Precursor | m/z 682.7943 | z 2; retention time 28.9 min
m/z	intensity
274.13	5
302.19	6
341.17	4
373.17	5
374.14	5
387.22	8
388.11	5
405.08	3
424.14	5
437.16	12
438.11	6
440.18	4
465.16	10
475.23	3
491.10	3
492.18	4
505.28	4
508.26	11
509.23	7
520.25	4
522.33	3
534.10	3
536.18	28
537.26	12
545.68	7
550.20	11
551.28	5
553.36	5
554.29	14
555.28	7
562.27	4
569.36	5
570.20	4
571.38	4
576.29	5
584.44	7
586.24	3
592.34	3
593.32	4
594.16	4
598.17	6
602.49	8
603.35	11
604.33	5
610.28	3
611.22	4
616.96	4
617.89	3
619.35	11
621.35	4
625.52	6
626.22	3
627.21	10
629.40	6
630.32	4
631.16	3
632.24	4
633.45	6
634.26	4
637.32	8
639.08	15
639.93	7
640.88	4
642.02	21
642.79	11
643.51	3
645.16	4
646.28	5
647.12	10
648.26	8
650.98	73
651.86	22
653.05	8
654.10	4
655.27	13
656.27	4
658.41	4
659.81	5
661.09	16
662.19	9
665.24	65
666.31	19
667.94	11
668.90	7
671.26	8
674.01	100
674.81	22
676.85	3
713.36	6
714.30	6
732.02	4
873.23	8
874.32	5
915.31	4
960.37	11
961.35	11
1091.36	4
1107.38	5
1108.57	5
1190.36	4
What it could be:
1) C(+57.02)PM(+15.99)SC(+57.02)YYIVR [99%]
Modifications: carbamidomethylation on C1, oxidation on M3 and carbamidomethylation on C5 | Elemental formula: C58H89N15O17S3 | Theoretical neutral mass: 1363.5723 Da | Error: +1.3 ppm | Cleavages seen: 8 of 9 | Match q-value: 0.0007 | Neutral mass: 1363.574 Da | Stretches of unproven order: C1-P2
What each peak is:
274.13  y2
387.22  y3
550.20  y4
713.36  y5
873.23  y6
437.16  y6^2
960.37  y7
1107.38  y8
554.29  y8^2
405.08  b3
492.18  b4
1091.36  b8
1190.36  b9
674.01  prec-H2O^2
874.32  y6 iso1

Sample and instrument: The sample: run type: standard; material: synthetic tryptic peptide pool. Acquired on Orbitrap Fusion ETD with CID. Fragment m/z values are accurate only to about 0.5. Origin: chemical peptide synthesis.